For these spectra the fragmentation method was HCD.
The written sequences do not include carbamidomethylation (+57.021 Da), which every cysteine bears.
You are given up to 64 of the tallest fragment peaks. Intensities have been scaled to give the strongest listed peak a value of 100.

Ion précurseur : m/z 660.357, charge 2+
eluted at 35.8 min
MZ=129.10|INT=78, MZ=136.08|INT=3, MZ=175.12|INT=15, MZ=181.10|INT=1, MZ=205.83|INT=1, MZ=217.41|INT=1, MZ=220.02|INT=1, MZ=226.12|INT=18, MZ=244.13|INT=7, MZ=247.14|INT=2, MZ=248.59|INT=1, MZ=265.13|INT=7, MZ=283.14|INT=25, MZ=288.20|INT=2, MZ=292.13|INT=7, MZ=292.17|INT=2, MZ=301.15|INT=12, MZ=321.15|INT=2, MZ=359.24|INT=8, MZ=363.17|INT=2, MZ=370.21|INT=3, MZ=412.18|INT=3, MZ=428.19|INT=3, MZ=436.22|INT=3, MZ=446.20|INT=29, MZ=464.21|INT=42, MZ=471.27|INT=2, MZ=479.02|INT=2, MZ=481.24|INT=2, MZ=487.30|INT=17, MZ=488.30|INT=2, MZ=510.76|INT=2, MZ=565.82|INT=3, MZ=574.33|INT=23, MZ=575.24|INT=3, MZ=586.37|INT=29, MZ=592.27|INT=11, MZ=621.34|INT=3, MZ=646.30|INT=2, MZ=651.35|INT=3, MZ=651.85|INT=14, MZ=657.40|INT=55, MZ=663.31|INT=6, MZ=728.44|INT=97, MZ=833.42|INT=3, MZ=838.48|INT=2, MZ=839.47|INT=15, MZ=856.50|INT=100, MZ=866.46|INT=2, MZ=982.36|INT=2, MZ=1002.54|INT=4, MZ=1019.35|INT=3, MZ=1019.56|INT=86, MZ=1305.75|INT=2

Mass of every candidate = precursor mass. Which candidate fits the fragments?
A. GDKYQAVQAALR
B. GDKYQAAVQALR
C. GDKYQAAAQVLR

Selected: B, GDKYQAAVQALR. Matches (b and y ions) = 13 for A, 16 for B and 12 for C.

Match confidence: 0.99
Annotation: 856.50 -> y(8), 728.44 -> y(7), 1019.56 -> y(9), 657.40 -> y(6), 464.21 -> b(4), 446.20 -> b(4)-H2O, 586.37 -> y(5), 283.14 -> b(3)-H2O, 574.33 -> y(10)^2, 487.30 -> y(4), 839.47 -> y(8)-NH3, 175.12 -> y(1), 651.85 -> precursor-NH3^2, 301.15 -> b(3), 592.27 -> b(5), 359.24 -> y(3), 292.13 -> internal YQ, 244.13 -> internal DK, 663.31 -> b(6), 1002.54 -> y(9)-NH3, 436.22 -> a(4), 833.42 -> b(8), 575.24 -> b(5)-NH3, 651.35 -> precursor-H2O^2, 370.21 -> internal QAAV, 565.82 -> y(10)-NH3^2, 136.08 -> imm. Y, 288.20 -> y(2), 481.24 -> b(9)^2, 292.17 -> internal KY, 363.17 -> internal YQA